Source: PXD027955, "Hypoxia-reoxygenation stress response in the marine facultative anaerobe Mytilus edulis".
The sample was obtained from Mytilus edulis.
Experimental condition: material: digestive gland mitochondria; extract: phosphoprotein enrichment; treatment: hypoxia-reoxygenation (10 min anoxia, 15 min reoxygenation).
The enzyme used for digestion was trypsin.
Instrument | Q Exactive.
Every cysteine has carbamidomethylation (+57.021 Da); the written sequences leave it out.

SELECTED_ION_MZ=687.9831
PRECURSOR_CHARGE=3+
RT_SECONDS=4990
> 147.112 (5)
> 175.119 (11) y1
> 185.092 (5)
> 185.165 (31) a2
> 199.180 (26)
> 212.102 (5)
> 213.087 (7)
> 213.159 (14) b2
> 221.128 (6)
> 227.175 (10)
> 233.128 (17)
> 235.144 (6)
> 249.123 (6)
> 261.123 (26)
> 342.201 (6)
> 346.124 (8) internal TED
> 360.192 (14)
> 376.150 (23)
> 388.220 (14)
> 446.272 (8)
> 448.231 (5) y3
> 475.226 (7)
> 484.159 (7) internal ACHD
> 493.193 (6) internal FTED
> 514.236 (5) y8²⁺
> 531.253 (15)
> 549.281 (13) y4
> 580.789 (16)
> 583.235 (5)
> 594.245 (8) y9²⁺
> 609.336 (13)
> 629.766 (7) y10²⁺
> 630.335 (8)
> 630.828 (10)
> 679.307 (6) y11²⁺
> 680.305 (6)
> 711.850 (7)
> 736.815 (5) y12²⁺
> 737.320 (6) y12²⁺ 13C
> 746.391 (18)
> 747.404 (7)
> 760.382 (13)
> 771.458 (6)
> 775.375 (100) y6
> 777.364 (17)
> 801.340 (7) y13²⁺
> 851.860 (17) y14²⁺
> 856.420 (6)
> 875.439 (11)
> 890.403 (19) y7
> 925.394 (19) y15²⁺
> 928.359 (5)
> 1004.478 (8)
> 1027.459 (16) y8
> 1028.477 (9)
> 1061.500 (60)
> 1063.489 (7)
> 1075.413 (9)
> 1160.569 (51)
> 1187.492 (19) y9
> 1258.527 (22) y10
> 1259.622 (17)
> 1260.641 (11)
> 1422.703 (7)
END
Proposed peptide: VLFTEDVACHDPETCIR
Estimated confidence: 99%
Theoretical neutral mass: 2060.9296 Da
Mass error: -1.0 ppm
Explained intensity: 40%
Backbone bonds with an ion: 13 of 16
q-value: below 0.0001
Residues the ladder does not order: V1-L2, P12-E13, C15-I16